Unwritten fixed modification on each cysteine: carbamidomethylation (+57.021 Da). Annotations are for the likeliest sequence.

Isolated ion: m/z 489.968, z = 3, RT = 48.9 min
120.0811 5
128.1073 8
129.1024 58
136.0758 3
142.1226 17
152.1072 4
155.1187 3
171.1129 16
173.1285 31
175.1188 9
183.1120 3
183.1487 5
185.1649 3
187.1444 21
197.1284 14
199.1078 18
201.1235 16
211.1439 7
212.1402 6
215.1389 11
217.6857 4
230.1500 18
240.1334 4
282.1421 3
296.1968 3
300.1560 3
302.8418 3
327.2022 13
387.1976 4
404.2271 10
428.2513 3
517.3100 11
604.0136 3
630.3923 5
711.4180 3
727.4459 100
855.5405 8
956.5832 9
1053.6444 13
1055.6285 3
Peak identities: {"175.1188": "y1 +R", "404.2271": "y3 +TQ", "517.3100": "y4 +I", "630.3923": "y5 +L", "727.4459": "y6 +P", "855.5405": "y7 +K", "956.5832": "y8 +T", "1053.6444": "y9 +P", "215.1389": "b2 +IT", "387.1976": "y3-NH3", "197.1284": "b2-H2O", "296.1968": "b3-H2O", "187.1444": "a2", "171.1129": "internal TP-CO", "173.1285": "internal TV-CO", "183.1120": "internal TV-H2O", "183.1487": "internal PL-CO", "199.1078": "internal TP", "201.1235": "internal TV", "211.1439": "internal PL", "212.1402": "internal TK-H2O", "230.1500": "internal TK", "282.1421": "internal TPT-H2O", "300.1560": "internal TPT", "327.2022": "internal PTK", "428.2513": "internal TPTK"}
Call: ITVTPTKPLITQR (prob. 99%)
Modifications: none | Calculated monoisotopic mass: 1466.8821 Da | Matched intensity: 75% | Taxon: Proteus mirabilis | Stretches of unproven order: I1-T2, V3-T4, T11-Q12

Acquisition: Species listed for the study: Candida albicans and Proteus mirabilis HI4320. Recorded for this sample: strain: HI4320; medium: KBM cell culture medium; treatment: none (unconditioned medium); time: 5 h. Enzyme: trypsin. The measurements were made on Q Exactive HF.